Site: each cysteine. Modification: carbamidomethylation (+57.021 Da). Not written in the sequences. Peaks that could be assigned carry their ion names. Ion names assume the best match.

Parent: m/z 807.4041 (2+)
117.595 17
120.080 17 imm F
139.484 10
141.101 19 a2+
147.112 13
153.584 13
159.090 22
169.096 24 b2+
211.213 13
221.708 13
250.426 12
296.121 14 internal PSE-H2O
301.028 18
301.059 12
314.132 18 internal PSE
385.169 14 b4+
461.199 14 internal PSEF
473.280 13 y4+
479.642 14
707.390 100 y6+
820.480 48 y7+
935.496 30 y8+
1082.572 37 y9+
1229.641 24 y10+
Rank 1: APSEFFDLPHGLQR
Match confidence: 99%
Close rivals: none
Chemical formula: C74H108N20O21 | Calculated mass: 1612.7998 Da | Precursor mass error: -3.8 ppm | Share of listed intensity explained: 70% | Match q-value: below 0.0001 | Protein match: Novel STAND NTPase 5 domain-containing protein (NITMOv2_0746, A0A0K2G995) | Residues whose order the peaks leave open: A1-P2, S3-E4, P9-H10, G11-R14

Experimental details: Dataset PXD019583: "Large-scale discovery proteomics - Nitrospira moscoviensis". The sample under study is from Nitrospira moscoviensis. Proteins were proteolysed with trypsin. Instrument = Q Exactive.